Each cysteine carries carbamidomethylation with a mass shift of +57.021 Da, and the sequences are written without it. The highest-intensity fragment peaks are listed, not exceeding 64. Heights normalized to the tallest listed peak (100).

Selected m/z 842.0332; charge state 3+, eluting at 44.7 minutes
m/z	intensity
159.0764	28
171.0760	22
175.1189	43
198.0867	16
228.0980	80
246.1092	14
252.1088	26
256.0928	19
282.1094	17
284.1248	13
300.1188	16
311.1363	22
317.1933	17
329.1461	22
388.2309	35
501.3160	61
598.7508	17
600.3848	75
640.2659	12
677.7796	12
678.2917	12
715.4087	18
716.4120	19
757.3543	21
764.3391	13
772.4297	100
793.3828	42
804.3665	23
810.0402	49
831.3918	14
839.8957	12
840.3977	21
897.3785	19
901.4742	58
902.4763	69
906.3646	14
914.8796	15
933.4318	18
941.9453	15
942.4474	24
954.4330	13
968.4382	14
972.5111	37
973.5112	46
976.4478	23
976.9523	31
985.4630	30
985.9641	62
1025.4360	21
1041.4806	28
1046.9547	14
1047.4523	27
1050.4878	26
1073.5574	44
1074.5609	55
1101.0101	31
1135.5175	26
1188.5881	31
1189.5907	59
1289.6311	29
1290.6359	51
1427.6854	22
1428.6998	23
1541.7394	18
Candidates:
1) SASTES[Phospho]GFHNHTDTAEGDVLAAAR [toss-up]
2) SAST[Phospho]ESGFHNHTDTAEGDVLAAAR [long shot]
3) SAS[Phospho]TESGFHNHTDTAEGDVLAAAR [long shot]
Source protein: Amyloid-beta A4 precursor protein-binding family A member 1 (Apba1, B2RUJ5)
Residues: 82-105
Protein's organism: Mus musculus
Measured neutral mass: 2523.078 Da
Explained peaks (top candidate):
* 159.08 = b2
* 175.12 = y1
* 228.10 = b3-H2O
* 246.11 = b3
* 317.19 = y3
* 329.15 = b4-H2O
* 388.23 = y4
* 501.32 = y5
* 600.38 = y6
* 715.41 = y7
* 772.43 = y8
* 901.47 = y9
* 972.51 = y10
* 1073.56 = y11
* 1074.56 = y11 M+1
* 1188.59 = y12
* 1289.63 = y13

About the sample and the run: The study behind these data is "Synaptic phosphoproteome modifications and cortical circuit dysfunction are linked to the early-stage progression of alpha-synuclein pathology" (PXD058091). The sample comes from Mus musculus. Cortex homogenized in ammonium bicarbonate with inhibitors, acetone precipitated, reduced/alkylated (iodoethanol), barocycler trypsin digestion, C18 desalting, PolyMAC phosphopeptide enrichment; nanoLC C18 160-min gradient, Orbitrap Fusion Lumos DDA HCD. Experimental condition: strain: C57; material: sensorimotor cortex homogenate; treatment: monomeric alpha-synuclein (control); time: 3 months post-injection; extract: phosphopeptide enrichment (PolyMAC). Cleaved with trypsin. MS2 spectra: HCD, acquired on Orbitrap Fusion Lumos.